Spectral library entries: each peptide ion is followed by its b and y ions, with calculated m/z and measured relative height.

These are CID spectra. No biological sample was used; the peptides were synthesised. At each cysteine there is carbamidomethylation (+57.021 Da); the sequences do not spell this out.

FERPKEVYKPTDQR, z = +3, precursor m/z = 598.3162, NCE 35
1490.764 [1] = b12
1375.737 [1] = b11
1360.722 [1] = y11
1274.689 [1] = b10
1177.636 [2] = b9
1135.574 [1] = y9
1049.542 [8] = b8
1006.532 [1] = y8
907.463 [2] = y7
886.478 [4] = b7
823.436 [1] = y13(2+)
809.915 [2] = b13(2+)
787.410 [4] = b6
745.886 [100] = b12(2+)
744.400 [2] = y6
688.372 [1] = b11(2+)
680.865 [1] = y11(2+)
658.367 [2] = b5
637.848 [1] = b10(2+)
632.338 [1] = y10(2+)
616.305 [22] = y5
589.322 [43] = b9(2+)
568.291 [3] = y9(2+)
530.272 [1] = b4
525.274 [5] = b8(2+)
519.252 [2] = y4
503.769 [3] = y8(2+)
454.235 [1] = y7(2+)
443.743 [1] = b7(2+)
433.219 [3] = b3
418.204 [1] = y3
394.208 [1] = b6(2+)
372.704 [1] = y6(2+)
308.656 [1] = y5(2+)
303.178 [35] = y2
277.118 [1] = b2
260.130 [1] = y4(2+)
217.113 [1] = b3(2+)
175.119 [1] = y1

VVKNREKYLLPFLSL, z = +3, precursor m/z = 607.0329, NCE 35
1340.805 [1] = b11
1243.752 [1] = b10
1130.668 [1] = b9
1017.584 [1] = b8
965.571 [1] = y8
860.511 [1] = y14(2+)
854.521 [1] = b7
844.498 [36] = b14(2+)
810.977 [5] = y13(2+)
802.507 [17] = y7
800.982 [100] = b13(2+)
744.440 [18] = b12(2+)
726.426 [1] = b6
689.423 [1] = y6
670.906 [1] = b11(2+)
622.380 [14] = b10(2+)
597.383 [1] = b5
576.339 [5] = y5
565.838 [1] = b9(2+)
509.296 [1] = b8(2+)
479.286 [1] = y4
441.282 [1] = b4
427.764 [1] = b7(2+)
363.716 [1] = b6(2+)
332.218 [1] = y3
327.239 [1] = b3
299.195 [1] = b5(2+)
219.134 [8] = y2
199.144 [1] = b2

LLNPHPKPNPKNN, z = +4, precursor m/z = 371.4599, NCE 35
908.495 [1] = y8
897.531 [1] = b8
811.442 [1] = y7
800.478 [1] = b7
685.370 [1] = y12(2+)
683.347 [1] = y6
672.383 [1] = b6
628.828 [1] = y11(2+)
618.864 [1] = b11(2+)
586.294 [1] = y5
575.330 [1] = b5
571.807 [24] = y10(2+)
554.817 [1] = b10(2+)
523.281 [5] = y9(2+)
506.290 [2] = b9(2+)
472.251 [2] = y4
457.249 [100] = y12(3+)
454.751 [10] = y8(2+)
450.926 [1] = b12(3+)
449.269 [1] = b8(2+)
438.271 [1] = b4
419.555 [47] = y11(3+)
412.912 [1] = b11(3+)
406.225 [1] = y7(2+)
381.540 [19] = y10(3+)
349.189 [49] = y9(3+)
342.177 [2] = y6(2+)
341.218 [2] = b3
303.503 [1] = y8(3+)
299.848 [1] = b8(3+)
288.169 [3] = b5(2+)
271.152 [1] = y7(3+)
267.497 [1] = b7(3+)
247.104 [1] = y2
236.629 [1] = y4(2+)
227.175 [7] = b2
188.103 [1] = y3(2+)
133.061 [1] = y1